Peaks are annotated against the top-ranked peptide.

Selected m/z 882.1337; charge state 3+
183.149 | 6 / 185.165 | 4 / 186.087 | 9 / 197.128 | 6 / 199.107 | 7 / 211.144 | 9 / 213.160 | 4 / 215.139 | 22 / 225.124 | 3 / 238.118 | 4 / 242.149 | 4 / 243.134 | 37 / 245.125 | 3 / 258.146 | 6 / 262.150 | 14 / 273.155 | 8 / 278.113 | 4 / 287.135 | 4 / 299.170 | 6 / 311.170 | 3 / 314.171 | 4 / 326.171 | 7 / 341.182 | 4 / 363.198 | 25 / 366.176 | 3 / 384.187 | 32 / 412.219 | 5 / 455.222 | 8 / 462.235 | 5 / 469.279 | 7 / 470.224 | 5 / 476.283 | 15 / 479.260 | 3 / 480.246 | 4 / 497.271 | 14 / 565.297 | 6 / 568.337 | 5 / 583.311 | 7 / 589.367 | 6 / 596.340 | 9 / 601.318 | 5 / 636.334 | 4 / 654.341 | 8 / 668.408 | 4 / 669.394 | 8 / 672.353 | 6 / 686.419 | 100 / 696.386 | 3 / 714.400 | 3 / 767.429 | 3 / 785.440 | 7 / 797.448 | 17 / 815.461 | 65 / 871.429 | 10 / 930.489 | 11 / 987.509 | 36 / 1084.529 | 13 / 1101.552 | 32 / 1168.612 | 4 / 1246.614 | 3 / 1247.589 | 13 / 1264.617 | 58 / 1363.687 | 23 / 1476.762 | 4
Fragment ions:
int. PL-CO 183.149
int. LV-CO 185.165
int. GQ 186.087
int. PT 199.107
int. PL 211.144
int. LV 213.160
a2 215.139
b2-H2O 225.124
int. QL 242.149
b2 243.134
y2-NH3 245.125
int. SGL 258.146
y2 262.150
int. YN 278.113
int. TGQ 287.135
int. GQL 299.170
y3 363.198
int. PTGQ 384.187
y4 476.283
int. PTGQL 497.271
b6-H2O 583.311
y5 589.367
int. PTGQLV 596.340
b6 601.318
y6-H2O 668.408
y6-NH3 669.394
y6 686.419
b7-H2O 696.386
b7 714.400
b8-H2O 767.429
b8 785.440
y7-H2O 797.448
y7 815.461
y8 930.489
y9 987.509
y10-NH3 1084.529
y10 1101.552
b12 1168.612
y11-H2O 1246.614
y11-NH3 1247.589
y11 1264.617
y12 1363.687
y13 1476.762
Possible sequences:
#1 LEITSGLAPTGQLVYNGDEPLLTSR (prob. 0.99)
Modified residues: none; Explained intensity: 85%; Backbone bonds with an ion: 16 of 24; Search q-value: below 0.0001; Protein: UDP-N-acetylmuramoyl-tripeptide--D-alanyl-D-alanine ligase (murF, A0A0B6AVK4)

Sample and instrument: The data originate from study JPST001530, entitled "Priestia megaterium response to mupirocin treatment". Biological source: Priestia megaterium NBRC 15308 = ATCC 14581. Conditions of this sample: strain: NBRC 15308 (ATCC 14581). The enzyme used for digestion was trypsin. Recorded on Q Exactive.